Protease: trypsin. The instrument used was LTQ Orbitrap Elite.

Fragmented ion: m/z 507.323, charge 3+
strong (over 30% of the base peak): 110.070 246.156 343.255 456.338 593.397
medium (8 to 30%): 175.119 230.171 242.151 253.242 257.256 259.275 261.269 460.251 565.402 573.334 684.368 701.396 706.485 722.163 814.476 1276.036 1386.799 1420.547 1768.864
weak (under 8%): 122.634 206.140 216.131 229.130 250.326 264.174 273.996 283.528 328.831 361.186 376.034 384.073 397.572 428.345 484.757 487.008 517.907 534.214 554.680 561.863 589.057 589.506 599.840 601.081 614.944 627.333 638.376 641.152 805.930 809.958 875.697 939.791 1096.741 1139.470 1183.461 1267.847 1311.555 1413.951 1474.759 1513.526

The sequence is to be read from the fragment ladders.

The precursor at m/z 507.323 with charge 3+ has a neutral mass of 1518.947 Da.

y ions, from the C-terminus, starting at water plus a proton (19.018):
y1 175.119: +156.101 = R
y2 246.156: +71.037 = A
y3 361.186: +115.030 = D
y4 460.251: +99.065 = V
y5 573.334: +113.083 = L/I
y6 701.396: +128.062 = Q
y7 814.476: +113.080 = L/I
Beyond the last y ion, up to the whole peptide (MH+): 705.48 = a stretch that the mass alone does not identify

b ladder (N-terminus first), start = proton (1.007):
b1 343.255: +342.248 = L/I with the terminal +229.16
b2 456.338: +113.083 = L/I
b3 593.397: +137.059 = H
b4 706.485: +113.088 = L/I

Matched peptide: (tmt)-LLHLLQIVDAR. Calculated mass: 1518.945 Da. Note that the steps do not separate L from I.

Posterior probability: 99%
Assignments: 110.070 immonium H, 175.119 y1, 229.130 y2-NH3, 230.171 tag ion, 242.151 int LQ, 246.156 y2, 343.255 b1, 361.186 y3, 428.345 a2, 456.338 b2, 460.251 y4, 565.402 a3, 573.334 y5, 593.397 b3, 684.368 y6-NH3, 701.396 y6, 706.485 b4, 814.476 y7